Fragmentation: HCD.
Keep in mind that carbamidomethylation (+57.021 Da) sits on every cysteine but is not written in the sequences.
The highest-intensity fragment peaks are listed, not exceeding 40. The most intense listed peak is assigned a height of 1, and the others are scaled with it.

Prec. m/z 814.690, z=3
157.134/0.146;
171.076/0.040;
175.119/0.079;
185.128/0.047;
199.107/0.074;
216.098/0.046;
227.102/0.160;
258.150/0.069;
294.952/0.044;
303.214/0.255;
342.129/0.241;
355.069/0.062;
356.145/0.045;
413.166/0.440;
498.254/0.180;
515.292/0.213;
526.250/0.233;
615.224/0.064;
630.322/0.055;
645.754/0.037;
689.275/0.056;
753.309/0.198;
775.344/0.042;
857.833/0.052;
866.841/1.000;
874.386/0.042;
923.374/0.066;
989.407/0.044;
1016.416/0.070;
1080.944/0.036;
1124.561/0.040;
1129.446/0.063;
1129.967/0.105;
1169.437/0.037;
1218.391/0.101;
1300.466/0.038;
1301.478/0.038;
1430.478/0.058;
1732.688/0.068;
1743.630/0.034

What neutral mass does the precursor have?
Mass (neutral) 2441.048 Da, computed as (m/z − 1.00728) × 3.

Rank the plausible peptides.
* AIPEDAIPEESGDEDEDDPDKR [99%]

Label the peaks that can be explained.
ion	m/z
y15++	866.841
int PEDA	413.166
y2	303.214
int PED	342.129
b5	526.250
y4	515.292
y20+++	753.309
a5	498.254
int PE	227.102
a2	157.134
y1	175.119
int PE-CO	199.107
y18++	1016.416
y4++	258.150
y15	1732.688
y16++	923.374
int PEESGD	615.224
y20++	1129.446
y12++	689.275
y5	630.322
y15-H2O++	857.833
b2	185.128
int PEE	356.145
y8	989.407
y7	874.386
y11++	645.754
y19++	1080.944